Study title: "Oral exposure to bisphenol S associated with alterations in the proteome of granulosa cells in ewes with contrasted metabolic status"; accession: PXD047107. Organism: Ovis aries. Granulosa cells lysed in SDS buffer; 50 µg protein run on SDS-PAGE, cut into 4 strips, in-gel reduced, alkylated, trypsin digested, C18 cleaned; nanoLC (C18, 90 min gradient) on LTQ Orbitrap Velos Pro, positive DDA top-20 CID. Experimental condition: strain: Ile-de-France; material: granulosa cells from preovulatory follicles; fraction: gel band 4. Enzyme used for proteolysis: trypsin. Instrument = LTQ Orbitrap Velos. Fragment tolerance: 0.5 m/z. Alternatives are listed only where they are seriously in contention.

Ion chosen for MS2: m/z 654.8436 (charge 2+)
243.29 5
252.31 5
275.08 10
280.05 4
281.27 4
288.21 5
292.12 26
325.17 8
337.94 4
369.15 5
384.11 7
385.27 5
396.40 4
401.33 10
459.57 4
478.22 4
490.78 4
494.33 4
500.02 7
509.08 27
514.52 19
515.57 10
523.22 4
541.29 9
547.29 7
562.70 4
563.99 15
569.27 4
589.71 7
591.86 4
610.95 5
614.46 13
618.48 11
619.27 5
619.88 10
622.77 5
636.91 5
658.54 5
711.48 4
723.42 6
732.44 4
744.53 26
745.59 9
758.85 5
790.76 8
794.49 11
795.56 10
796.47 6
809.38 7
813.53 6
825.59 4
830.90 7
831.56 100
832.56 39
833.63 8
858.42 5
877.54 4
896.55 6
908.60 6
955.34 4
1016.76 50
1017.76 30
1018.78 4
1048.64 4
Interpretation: YQE[Carbamidomethyl]STELLIR (prob. 0.90)
Modified residues: carbamidomethylation on E3 | Elemental formula: C57H93N15O20 | Monoisotopic mass: 1307.6721 Da | Precursor error: +0.4 ppm | Share of listed intensity explained: 40% | Cleavages seen: 6 of 9 | Residues the ladder does not order: Y1-Q2, T5-E6, I9-R10
Interpreted peaks: 275.08 b2-NH3; 288.21 y2; 292.12 b2; 401.33 y3; 478.22 b3; 514.52 y4; 547.29 b4-H2O; 744.53 y6; 745.59 y6 isotope; 813.53 y7-H2O; 831.56 y7; 832.56 y7 isotope; 908.60 b7